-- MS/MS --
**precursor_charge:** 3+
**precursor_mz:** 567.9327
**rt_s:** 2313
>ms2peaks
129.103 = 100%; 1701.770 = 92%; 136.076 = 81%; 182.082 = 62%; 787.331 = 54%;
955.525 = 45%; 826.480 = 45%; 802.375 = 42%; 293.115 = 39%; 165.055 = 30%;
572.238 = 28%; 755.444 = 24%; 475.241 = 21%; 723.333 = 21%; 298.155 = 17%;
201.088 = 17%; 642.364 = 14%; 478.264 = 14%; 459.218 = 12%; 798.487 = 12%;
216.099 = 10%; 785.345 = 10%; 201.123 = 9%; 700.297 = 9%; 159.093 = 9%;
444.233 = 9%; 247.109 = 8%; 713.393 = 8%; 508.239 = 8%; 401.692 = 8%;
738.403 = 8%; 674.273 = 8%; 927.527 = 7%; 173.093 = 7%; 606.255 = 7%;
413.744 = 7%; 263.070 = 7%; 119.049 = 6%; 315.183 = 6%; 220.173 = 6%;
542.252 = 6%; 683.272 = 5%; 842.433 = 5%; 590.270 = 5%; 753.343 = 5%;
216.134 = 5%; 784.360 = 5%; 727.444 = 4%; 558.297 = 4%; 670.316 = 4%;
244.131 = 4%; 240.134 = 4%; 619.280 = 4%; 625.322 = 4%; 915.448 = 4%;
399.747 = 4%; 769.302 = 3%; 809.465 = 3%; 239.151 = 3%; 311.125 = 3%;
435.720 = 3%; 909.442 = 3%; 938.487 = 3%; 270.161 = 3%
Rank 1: KWKDEDISQKDM[+15.9949]Y (0.99)
Chemical formula: C74H112N18O26S | Mass error: +2.7 ppm | Bond coverage: 7 of 12 | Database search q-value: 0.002 | Species: Homo sapiens | Neutral mass: 1700.776 Da
Fragment ions:
ion	m/z
y1	182.082
y4	572.238
y5	700.297
y6	787.331
b2	315.183
b4	558.297
b6	802.375
b6(2+)	401.692
b7	915.448
y4-CH4SO	508.239
y5-NH3	683.272
y6-CH4SO	723.333
b2-NH3	298.155
b5-NH3	670.316
b6-H2O	784.360
b6-NH3	785.345
int. SQKD	459.218
imm Y	136.076
imm W	159.093

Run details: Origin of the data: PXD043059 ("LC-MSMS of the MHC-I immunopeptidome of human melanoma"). Organism(s): Homo sapiens. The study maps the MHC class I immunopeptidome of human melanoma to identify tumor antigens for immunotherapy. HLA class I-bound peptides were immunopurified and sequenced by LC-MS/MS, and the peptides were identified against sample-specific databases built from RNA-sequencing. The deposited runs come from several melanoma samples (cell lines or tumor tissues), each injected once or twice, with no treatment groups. Conditions of this sample: extract: MHC class I immunoprecipitated peptides. Digestion enzyme: none used. Mass spectrometer: orbitrap.